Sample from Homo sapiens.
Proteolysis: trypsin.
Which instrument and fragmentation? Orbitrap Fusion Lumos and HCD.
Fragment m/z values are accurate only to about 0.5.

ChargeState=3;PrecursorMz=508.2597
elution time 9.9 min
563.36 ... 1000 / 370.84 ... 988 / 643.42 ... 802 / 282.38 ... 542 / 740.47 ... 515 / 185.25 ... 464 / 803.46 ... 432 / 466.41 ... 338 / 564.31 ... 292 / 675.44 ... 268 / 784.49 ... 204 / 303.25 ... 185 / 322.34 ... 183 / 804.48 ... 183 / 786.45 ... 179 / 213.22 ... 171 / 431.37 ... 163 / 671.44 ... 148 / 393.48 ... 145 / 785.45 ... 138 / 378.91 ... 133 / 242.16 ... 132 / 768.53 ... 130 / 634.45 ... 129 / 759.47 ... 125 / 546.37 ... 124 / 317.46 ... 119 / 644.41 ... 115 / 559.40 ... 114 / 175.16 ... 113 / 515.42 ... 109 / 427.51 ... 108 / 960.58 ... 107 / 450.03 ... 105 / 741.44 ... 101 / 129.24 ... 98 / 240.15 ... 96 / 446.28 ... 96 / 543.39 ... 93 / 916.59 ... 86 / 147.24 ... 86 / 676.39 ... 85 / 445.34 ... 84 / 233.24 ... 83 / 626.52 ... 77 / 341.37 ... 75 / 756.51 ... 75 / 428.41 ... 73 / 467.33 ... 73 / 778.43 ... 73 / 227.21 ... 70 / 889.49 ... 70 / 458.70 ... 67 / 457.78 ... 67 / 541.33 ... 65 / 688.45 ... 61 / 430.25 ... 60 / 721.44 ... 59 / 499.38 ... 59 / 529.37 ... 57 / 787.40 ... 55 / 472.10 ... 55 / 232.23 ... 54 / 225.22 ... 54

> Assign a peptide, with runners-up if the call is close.
KKFPEDGSAPYGAR
Match confidence: firm, 99%

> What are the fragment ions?
b2++ = 129.24, y1 = 175.16, b2-NH3 = 240.15, y5++ = 282.38, y3 = 303.25, b8++ = 445.34, y4 = 466.41, y4 M+1 = 467.33, b10++ = 529.37, y5-NH3 = 546.37, y5 = 563.36, y5 M+1 = 564.31, y6 = 634.45, y7 = 721.44, y8 = 778.43, b7-H2O = 784.49, b8 = 889.49, b9 = 960.58

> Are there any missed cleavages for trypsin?
The missed-cleavage count is 2, with no cut after K1 and K2.

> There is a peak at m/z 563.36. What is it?
m/z: 563.36 | Ion: y5 | Description: the last 5 residues (PYGAR), charge 1+